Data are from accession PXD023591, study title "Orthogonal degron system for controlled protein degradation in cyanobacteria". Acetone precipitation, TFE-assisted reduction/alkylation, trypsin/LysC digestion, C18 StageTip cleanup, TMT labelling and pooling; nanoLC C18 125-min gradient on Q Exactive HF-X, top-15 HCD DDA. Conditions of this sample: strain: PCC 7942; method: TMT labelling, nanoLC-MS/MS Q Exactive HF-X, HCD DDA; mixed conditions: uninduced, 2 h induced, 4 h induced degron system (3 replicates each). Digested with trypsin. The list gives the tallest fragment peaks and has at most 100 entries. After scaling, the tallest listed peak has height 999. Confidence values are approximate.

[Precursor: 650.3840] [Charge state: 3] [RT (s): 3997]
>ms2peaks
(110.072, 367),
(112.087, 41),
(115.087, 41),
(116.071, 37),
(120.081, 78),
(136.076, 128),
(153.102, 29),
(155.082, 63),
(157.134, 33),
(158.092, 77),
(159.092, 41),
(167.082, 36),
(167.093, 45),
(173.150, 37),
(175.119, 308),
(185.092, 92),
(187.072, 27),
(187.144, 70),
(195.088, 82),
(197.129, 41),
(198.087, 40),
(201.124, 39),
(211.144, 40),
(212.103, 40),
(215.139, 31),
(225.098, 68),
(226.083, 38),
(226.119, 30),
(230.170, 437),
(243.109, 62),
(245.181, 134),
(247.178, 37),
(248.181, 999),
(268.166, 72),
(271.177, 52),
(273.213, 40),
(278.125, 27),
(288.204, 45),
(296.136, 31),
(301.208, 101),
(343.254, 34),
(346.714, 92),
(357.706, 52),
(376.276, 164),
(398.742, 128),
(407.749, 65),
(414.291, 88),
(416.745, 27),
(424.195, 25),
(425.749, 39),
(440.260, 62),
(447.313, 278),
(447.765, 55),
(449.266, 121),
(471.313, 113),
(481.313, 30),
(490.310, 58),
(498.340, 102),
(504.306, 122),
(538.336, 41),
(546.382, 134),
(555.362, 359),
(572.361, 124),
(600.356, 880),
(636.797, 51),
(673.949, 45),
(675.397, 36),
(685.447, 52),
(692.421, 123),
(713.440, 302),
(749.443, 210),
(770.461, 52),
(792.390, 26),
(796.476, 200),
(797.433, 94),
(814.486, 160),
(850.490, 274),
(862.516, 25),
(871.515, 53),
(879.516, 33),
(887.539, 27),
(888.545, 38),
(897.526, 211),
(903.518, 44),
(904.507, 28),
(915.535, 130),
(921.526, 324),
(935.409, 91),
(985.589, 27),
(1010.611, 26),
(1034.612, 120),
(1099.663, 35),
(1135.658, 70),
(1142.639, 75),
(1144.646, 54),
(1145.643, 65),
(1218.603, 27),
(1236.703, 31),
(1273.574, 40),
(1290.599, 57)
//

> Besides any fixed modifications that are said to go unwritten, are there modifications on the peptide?
Yes. Present: a TMT 6/10/11-plex tag on the N-terminus.

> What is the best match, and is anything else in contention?
(tmt)-ALGEITTIATGHGPLLR, very strong, 99%

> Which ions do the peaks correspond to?
600.36 (b_4) | 230.17 (intact tag) | 110.07 (immonium H) | 555.36 (y_5) | 921.53 (y_9) | 175.12 (y_1) | 713.44 (b_5) | 850.49 (y_8) | 897.53 (b_7-H2O) | 749.44 (y_7) | 796.48 (b_6-H2O) | 814.49 (b_6) | 915.54 (b_7) | 572.36 (a_4) | 692.42 (y_6) | 1034.61 (y_10) | 471.31 (b_3) | 498.34 (y_4) | 301.21 (b_1) | 346.71 (y_6 2+) | 414.29 (b_2) | 195.09 (internal GH) | 158.09 (y_1-NH3) | 268.17 (internal GPL) | 1135.66 (y_11) | 187.14 (internal IT-CO) | 155.08 (internal GP) | 271.18 (y_2-NH3) | 685.45 (a_5) | 288.20 (y_2) | 167.09 (internal GH-CO) | 903.52 (y_9-H2O) | 538.34 (y_5-NH3) | 112.09 (immonium R-NH3) | 197.13 (internal IT-H2O) | 273.21 (a_1) | 211.14 (internal PL) | 425.75 (y_8 2+) | 675.40 (y_13 2+) | 1099.66 (b_9) | 296.14 (internal TGH) | 1236.70 (y_12) | 215.14 (internal IT) | 481.31 (y_4-NH3) | 904.51 (y_9-NH3) | 187.07 (internal GE) | 887.54 (a_7) | 416.75 (y_8-H2O 2+) | 278.13 (internal TGH-H2O) | 1010.61 (b_8-H2O)

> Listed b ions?
b1, b2, b3, b4, b5, b6, b7 and b9.

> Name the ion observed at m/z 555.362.
You are looking at y_5 at m/z 555.362, which corresponds to the last 5 residues (GPLLR), charge 1+.

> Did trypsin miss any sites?
The peptide contains none.